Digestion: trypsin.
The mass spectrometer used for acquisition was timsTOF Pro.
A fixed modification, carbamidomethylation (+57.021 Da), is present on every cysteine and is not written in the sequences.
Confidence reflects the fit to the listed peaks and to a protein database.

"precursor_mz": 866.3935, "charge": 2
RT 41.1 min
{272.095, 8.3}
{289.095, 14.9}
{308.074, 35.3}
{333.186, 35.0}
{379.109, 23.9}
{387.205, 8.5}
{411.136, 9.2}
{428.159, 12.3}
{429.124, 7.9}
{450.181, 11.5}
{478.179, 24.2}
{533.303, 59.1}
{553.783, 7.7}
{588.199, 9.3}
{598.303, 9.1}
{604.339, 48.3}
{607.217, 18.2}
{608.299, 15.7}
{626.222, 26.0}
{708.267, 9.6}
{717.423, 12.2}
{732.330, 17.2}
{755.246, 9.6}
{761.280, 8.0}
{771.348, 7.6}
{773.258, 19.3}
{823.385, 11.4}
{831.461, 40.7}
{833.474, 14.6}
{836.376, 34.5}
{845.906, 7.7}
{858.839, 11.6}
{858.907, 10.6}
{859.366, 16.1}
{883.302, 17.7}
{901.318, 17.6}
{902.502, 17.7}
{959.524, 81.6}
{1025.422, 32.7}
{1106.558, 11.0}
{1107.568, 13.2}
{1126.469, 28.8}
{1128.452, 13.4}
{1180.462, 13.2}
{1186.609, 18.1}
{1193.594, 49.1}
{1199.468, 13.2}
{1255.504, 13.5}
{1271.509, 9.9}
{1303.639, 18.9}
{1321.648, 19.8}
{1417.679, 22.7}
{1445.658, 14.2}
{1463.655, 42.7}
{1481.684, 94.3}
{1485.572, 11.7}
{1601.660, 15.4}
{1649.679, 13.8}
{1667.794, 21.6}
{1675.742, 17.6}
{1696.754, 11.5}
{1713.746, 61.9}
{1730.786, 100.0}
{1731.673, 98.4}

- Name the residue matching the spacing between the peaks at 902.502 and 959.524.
  The gap comes to 57.022. The residue that fits is glycine (G), residue mass 57.021.

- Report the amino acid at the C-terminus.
  R = arginine.

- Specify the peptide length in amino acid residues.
  Its length is 16 residues.

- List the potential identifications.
  1) SYCQSM(ox)GANLASIASR (firm, 99%)

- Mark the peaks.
  1481.684 y14 | 959.524 y10 | 533.303 y5 | 1193.594 y12 | 604.339 y6 | 1463.655 y14-H2O | 831.461 y8 | 333.186 y3 | 626.222 b5 | 1417.679 y14-CH4SO | 1321.648 y13 | 773.258 b6 | 1303.639 y13-H2O | 883.302 b8-H2O | 902.502 y9 | 901.318 b8 | 289.095 int. CQ | 1128.452 b10 | 1107.568 y11+i | 1199.468 b11 | 717.423 y7 | 1106.558 y11 | 755.246 b6-H2O | 411.136 b3 | 553.783 y11^2